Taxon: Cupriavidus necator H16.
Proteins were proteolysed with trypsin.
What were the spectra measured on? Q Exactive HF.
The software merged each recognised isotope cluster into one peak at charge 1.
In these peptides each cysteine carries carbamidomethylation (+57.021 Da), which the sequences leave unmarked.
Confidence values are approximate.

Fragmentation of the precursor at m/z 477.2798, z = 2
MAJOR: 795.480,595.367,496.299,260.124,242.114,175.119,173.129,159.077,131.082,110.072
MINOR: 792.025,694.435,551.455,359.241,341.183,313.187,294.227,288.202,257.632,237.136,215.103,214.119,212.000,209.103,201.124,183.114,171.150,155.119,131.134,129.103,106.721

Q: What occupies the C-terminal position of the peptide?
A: It is arginine (R).

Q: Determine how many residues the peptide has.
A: 9 residues.

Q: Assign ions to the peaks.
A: 175.12 y1 | 288.20 y2 | 359.24 y3 | 496.30 y4 | 595.37 y5 | 694.44 y6 | 795.48 y7 | 159.08 b2 | 260.12 b3 | 242.11 b3-H2O | 341.18 b4-H2O | 131.08 a2 | 173.13 internal-TV-CO | 183.11 internal-TV-H2O | 201.12 internal-TV | 209.10 internal-HA | 237.14 internal-VH | 110.07 immonium H

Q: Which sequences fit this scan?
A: SATVVHALR (very strong)

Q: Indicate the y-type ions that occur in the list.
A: y1, y2, y3, y4, y5, y6 and y7.

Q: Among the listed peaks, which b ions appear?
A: b2 and b3.